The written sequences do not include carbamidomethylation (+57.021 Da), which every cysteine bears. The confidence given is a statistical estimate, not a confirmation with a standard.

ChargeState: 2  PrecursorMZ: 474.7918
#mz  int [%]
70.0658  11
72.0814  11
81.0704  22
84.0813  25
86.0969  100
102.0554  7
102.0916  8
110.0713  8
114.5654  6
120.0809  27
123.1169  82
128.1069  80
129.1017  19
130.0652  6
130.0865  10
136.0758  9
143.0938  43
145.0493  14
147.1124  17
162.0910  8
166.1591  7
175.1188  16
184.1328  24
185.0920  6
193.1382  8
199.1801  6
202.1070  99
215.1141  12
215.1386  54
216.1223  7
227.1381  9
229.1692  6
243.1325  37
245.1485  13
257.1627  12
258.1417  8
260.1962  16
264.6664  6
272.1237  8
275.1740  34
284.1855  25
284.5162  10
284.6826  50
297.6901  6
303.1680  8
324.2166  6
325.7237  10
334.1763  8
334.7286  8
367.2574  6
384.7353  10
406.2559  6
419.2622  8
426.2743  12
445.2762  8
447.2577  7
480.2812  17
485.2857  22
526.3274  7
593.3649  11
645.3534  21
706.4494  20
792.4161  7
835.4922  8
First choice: LELLGYLK
Confidence: high
Theoretical neutral mass: 947.5692 Da | Matched intensity: 31% | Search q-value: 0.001 | Protein match: Small ribosomal subunit protein mS29 (Dap3, Q9ER88) | Position in protein: 99-106 | Protein's organism: Mus musculus | Precursor neutral mass: 947.569 Da | Peptide ends: one end was not made by the enzyme
Peaks accounted for: 147.1124 [y1], 260.1962 [y2], 480.2812 [y4], 593.3649 [y5], 706.4494 [y6], 835.4922 [y7], 243.1325 [b2], 526.3274 [b5], 129.1017 [y1-H2O], 130.0865 [y1-NH3], 215.1386 [a2], 334.1763 [internal LGY], 447.2577 [internal LLGY], 84.0813 [immonium K-NH3], 86.0969 [immonium L/I], 102.0554 [immonium E], 136.0758 [immonium Y]

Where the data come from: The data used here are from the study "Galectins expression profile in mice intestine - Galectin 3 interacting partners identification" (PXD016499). Source species: Mus musculus. Experimental condition: strain: C57BL/6; material: jejunum enterocytes. Cleaved with trypsin. Fragmentation method: HCD.